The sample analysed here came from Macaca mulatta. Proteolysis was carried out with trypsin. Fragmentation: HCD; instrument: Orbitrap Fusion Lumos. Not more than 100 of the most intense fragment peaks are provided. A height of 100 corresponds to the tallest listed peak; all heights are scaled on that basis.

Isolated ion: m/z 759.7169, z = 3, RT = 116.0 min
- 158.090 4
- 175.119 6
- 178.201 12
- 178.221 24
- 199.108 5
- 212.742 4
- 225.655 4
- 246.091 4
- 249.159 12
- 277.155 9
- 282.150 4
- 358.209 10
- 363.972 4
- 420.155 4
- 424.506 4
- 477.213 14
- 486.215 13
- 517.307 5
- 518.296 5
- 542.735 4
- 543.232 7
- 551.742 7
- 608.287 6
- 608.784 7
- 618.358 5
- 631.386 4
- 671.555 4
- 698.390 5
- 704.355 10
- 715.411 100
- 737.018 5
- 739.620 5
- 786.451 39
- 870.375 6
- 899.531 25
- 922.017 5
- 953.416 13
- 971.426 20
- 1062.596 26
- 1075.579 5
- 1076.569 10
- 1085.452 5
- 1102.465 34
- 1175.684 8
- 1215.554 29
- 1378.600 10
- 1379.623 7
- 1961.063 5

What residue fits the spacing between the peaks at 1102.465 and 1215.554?
With a residue mass of 113.084, leucine or isoleucine (L/I) matches the gap of 113.089.

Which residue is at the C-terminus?
That is arginine (R).

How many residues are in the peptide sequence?
It has 21 residues.

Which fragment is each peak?
y1 = 175.119 | y5 = 517.307 | y6 = 618.358 | y7 = 715.411 | y7++ = 358.209 | y8 = 786.451 | y9 = 899.531 | y10 = 1062.596 | y11 = 1175.684 | b8 = 870.375 | b9 = 971.426 | b10 = 1102.465 | b11 = 1215.554 | y1-NH3 = 158.090 | y7-NH3 = 698.390 | b9-H2O = 953.416 | b10-NH3 = 1085.452 | int PT = 199.108 | int IY-CO = 249.159 | int IY = 277.155

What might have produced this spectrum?
LPQGC[Carbamidomethyl]GEQTMIYLAPTLAASR
Reliability: near certain

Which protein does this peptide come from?
Complement C4-B preproprotein (C4B, H9YW54), residues 1006 to 1026 (not unique: other genes encoding it, 4).

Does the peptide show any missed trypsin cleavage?
The peptide contains none.

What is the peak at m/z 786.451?
m/z 786.451 is y8: the last 8 residues (APTLAASR), charge 1+.